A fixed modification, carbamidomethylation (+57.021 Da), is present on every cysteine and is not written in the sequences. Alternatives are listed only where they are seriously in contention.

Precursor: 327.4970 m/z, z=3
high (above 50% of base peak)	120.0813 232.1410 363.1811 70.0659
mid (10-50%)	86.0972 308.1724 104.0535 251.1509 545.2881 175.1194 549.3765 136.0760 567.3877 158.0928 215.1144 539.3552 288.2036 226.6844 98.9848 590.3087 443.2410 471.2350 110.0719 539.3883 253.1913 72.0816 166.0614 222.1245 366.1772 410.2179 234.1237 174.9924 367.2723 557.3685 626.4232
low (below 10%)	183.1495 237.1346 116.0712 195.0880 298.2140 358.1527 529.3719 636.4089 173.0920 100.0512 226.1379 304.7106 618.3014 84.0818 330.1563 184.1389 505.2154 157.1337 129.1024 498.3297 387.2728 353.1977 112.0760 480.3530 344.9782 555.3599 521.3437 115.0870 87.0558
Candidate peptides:
- IHGYFMGR (confidence 0.99)
PTMs: none | Elemental formula: C45H65N13O10S | Calculated mass: 979.4698 Da | Intensity explained: 56% | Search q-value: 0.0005
Fragment annotation:
ion	m/z
y1 +R	175.1194
y2 +G	232.1410
y3 +M	363.1811
b2 +IH	251.1509
b3 +G	308.1724
b4 +Y	471.2350
b5 +F	618.3014
y1-17	158.0928
y2-17	215.1144
a4	443.2410
a5	590.3087
internal-HG	195.0880
internal-HGY	358.1527
imm. L/I	86.0972
imm. M	104.0535
imm. H	110.0719
imm. F	120.0813
imm. Y	136.0760

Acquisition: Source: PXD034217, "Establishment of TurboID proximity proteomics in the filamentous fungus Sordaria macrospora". Sample from Sordaria macrospora. Sample conditions: material: mycelium; medium: Sordaria Westergaard's medium with 50 nM biotin and 40 mg/L arginine; time: 4 days growth; treatment: biotin boost 10 µM, 30 min; extract: biotin affinity purification (Strep-Tactin). Digestion was done with trypsin. MS used: Q Exactive HF. Multiply charged fragments may be listed at their singly charged m/z, since the data were charge-deconvoluted.